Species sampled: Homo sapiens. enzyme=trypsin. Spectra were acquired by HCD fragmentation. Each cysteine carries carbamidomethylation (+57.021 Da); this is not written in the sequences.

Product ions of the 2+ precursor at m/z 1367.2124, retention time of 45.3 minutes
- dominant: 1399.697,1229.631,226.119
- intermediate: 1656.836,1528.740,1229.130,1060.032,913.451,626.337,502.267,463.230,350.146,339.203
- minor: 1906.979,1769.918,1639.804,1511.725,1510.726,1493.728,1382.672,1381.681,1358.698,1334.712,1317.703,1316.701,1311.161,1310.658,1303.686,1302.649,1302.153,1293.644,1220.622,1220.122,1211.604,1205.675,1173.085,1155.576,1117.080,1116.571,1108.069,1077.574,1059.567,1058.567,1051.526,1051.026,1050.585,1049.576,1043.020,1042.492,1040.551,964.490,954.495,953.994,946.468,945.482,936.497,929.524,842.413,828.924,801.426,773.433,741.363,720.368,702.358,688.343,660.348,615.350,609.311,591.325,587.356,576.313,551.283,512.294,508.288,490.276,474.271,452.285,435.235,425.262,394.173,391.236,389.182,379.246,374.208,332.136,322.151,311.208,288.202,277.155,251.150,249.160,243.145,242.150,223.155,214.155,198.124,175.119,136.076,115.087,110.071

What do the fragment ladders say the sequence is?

For precursor m/z 1367.2124 and charge 2+: neutral mass 2732.410 Da.

Here is the y series, read from the C-terminus and starting from water plus a proton (19.018):
y1 175.119: +156.101 = R
y2 288.202: +113.083 = L/I
y3 425.262: +137.060 = H
y4 512.294: +87.032 = S
y5 626.337: +114.043 = N
y6 741.363: +115.026 = D
y7 842.413: +101.050 = T
y8 913.451: +71.038 = A
y9 1042.492: +129.041 = E
y10 1155.576: +113.084 = L/I
y11 1302.649: +147.073 = F
y12 1399.697: +97.048 = P
y13 1528.740: +129.043 = E
y14 1656.836: +128.096 = K
y15 1769.918: +113.082 = L/I
y16 1906.979: +137.061 = H
What remains between the final y ion and the whole peptide (MH+)? 826.44 = unidentified residues

In the b series, reading runs from the N-terminus and begins at a proton (1.007):
b2 277.155: +276.148 = a gap that could be L/I + Y
b3 374.208: +97.053 = P
b4 502.267: +128.059 = Q
b5 615.350: +113.083 = L/I
b ion 964.490: +349.140 = a gap that could be W + Y
b ion 1077.574: +113.084 = L/I
b ion 1205.675: +128.101 = K
b ion 1334.712: +129.037 = E

b 615.350 plus y 1906.979 differs from the neutral mass plus two protons by 212.10 = a gap that could be D + P

Partial sequence: {276.148}PQL{212.10}HLKEPFLEATDNSHLR. I and L are not distinguished.

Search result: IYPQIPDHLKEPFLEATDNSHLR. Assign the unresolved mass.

276.148 Da is IY, whose residues add up to 276.147.
212.10 Da is PD, whose residues add up to 212.080.
The whole peptide comes to 2732.392 Da, against 2732.410 measured.

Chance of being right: 0.99
Labelled peaks: 175.12 y1, 288.20 y2, 425.26 y3, 512.29 y4, 626.34 y5, 741.36 y6, 842.41 y7, 913.45 y8, 1042.49 y9, 1155.58 y10, 1302.65 y11, 1399.70 y12, 1528.74 y13, 1656.84 y14, 828.92 y14++, 1769.92 y15, 1906.98 y16, 953.99 y16++, 1060.03 y18++, 1116.57 y19++, 1229.13 y21++, 1310.66 y22++, 277.16 b2, 374.21 b3, 502.27 b4, 615.35 b5, 964.49 b8, 1077.57 b9, 1205.68 b10, 1334.71 b11, 609.31 y5-NH3, 1381.68 y12-H2O, 1382.67 y12-NH3, 1510.73 y13-H2O, 1511.73 y13-NH3, 1639.80 y14-NH3, 945.48 y16-NH3++, 1051.03 y18-H2O++, 1051.53 y18-NH3++, 1108.07 y19-NH3++, 1220.12 y21-H2O++, 1220.62 y21-NH3++, 1302.15 y22-NH3++, 1059.57 b9-H2O, 1316.70 b11-H2O, 249.16 a2, 474.27 a4, 587.36 a5, 936.50 a8, 1049.58 a9, 1358.70 precursor-NH3++, 198.12 int. PQ-CO, 214.16 int. QI-CO, 223.16 int. HL-CO, 226.12 int. PQ, 242.15 int. QI, 251.15 int. HL, 339.20 int. PQI, 350.15 int. PDH, 379.25 int. HLK, 389.18 int. YPQ, 463.23 int. IPDH, 508.29 int. HLKE, 551.28 int. PQIPD, 591.33 int. PDHLK, 688.34 int. PQIPDH, 720.37 int. PDHLKE, 110.07 imm H, 136.08 imm Y, 954.50 y16++ 13C, 1117.08 y19++ 13C, 1229.63 y21++ 13C, 1317.70 b11-H2O 13C